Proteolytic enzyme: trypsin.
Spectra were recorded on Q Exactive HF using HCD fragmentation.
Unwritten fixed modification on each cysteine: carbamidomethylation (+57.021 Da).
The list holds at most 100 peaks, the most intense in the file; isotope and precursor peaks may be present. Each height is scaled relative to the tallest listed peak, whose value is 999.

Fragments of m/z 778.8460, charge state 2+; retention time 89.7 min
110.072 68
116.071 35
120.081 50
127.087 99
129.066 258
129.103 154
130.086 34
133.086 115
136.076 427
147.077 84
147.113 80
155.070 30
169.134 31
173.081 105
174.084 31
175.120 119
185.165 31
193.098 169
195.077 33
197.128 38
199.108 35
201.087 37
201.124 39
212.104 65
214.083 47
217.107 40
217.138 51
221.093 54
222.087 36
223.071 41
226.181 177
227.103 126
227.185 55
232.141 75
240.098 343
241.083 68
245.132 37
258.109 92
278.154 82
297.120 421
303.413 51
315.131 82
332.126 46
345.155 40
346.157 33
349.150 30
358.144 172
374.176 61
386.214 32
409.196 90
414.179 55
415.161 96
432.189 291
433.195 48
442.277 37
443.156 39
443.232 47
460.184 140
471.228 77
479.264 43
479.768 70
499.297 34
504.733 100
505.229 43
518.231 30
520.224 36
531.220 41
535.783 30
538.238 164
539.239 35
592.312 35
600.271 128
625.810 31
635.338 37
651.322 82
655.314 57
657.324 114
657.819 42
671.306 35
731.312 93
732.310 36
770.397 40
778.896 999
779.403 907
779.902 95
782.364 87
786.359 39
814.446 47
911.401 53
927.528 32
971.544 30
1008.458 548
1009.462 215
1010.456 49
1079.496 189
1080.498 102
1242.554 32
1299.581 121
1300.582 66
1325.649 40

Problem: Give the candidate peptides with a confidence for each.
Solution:
1. EQGYAPEMIEMMK [near certain, 99%]

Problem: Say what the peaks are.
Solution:
147.113 → y1
278.154 → y2
409.196 → y3
538.238 → y4
651.322 → y5
782.364 → y6
911.401 → y7
1008.458 → y8
504.733 → y8++
1079.496 → y9
1242.554 → y10
1299.581 → y11
258.109 → b2
315.131 → b3
129.103 → y1-H2O
130.086 → y1-NH3
520.224 → y4-H2O
240.098 → b2-H2O
241.083 → b2-NH3
297.120 → b3-H2O
460.184 → b4-H2O
531.220 → b5-H2O
193.098 → int. GY-CO
199.108 → int. PE-CO
217.138 → int. MI-CO
221.093 → int. GY
227.103 → int. PE
245.132 → int. MI
349.150 → int. QGY
358.144 → int. PEM
374.176 → int. EMI
471.228 → int. PEMI
600.271 → int. PEMIE
731.312 → int. PEMIEM
136.076 → imm Y
539.239 → y4 iso1
732.310 → int. PEMIEM iso1
1009.462 → y8 iso1
1080.498 → y9 iso1
1300.582 → y11 iso1

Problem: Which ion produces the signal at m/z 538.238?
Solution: Identity of m/z 538.238: y4 - the last 4 residues (EMMK), charge 1+.